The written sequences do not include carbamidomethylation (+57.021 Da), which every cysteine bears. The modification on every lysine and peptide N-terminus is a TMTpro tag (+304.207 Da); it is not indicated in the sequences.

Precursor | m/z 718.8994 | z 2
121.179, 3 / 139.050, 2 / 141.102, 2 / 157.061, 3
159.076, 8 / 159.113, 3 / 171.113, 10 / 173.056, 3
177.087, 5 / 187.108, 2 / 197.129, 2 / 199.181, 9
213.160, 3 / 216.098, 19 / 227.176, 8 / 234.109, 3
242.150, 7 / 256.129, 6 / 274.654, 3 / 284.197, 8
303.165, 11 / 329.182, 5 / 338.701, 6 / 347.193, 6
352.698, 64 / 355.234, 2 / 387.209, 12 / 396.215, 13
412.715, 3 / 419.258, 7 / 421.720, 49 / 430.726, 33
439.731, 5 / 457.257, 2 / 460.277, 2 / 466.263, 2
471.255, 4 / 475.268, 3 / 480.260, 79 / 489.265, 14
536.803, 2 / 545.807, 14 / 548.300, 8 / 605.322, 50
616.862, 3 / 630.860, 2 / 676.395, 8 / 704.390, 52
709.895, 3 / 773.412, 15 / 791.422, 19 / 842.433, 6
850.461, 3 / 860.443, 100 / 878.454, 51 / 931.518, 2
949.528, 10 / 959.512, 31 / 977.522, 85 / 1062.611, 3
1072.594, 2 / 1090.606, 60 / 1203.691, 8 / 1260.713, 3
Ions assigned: 860.44 -> b6-H2O | 977.52 -> b7 | 1090.61 -> b8 | 704.39 -> b4 | 878.45 -> b6 | 605.32 -> b3 | 959.51 -> b7-H2O | 791.42 -> b5 | 216.10 -> y3-H2O | 773.41 -> b5-H2O | 171.11 -> internal-LG | 949.53 -> a7 | 199.18 -> internal-LL-CO | 284.20 -> internal-LLG | 227.18 -> internal-LL | 159.08 -> y2-H2O | 1203.69 -> b9 | 548.30 -> b2 | 676.40 -> a4 | 242.15 -> internal-LGA | 419.26 -> b1 | 347.19 -> y4 | 329.18 -> y4-H2O | 177.09 -> y2 | 850.46 -> a6 | 234.11 -> y3 | 159.11 -> internal-VS-CO | 1062.61 -> a8 | 1260.71 -> b10 | 709.90 -> parent-H2O²⁺ | 213.16 -> internal-VL | 1072.59 -> b8-H2O | 460.28 -> y5 | 355.23 -> internal-LLGA | 187.11 -> internal-VS
Rank 1: NEGVSSVLLGAS
Confidence: 99%
Calculated monoisotopic mass: 1435.7843 Da | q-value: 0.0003 | Specificity: one end was not made by the enzyme

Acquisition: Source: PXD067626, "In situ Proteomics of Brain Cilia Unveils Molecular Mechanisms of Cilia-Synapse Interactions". Derived from Mus musculus. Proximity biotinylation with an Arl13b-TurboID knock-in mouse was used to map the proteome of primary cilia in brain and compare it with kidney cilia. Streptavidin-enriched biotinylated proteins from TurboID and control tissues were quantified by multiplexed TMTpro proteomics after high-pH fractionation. Conditions of this sample: extract: streptavidin-enriched biotinylated proteins; fraction: fraction 5. Digestion protease: trypsin. Fragmentation technique: HCD.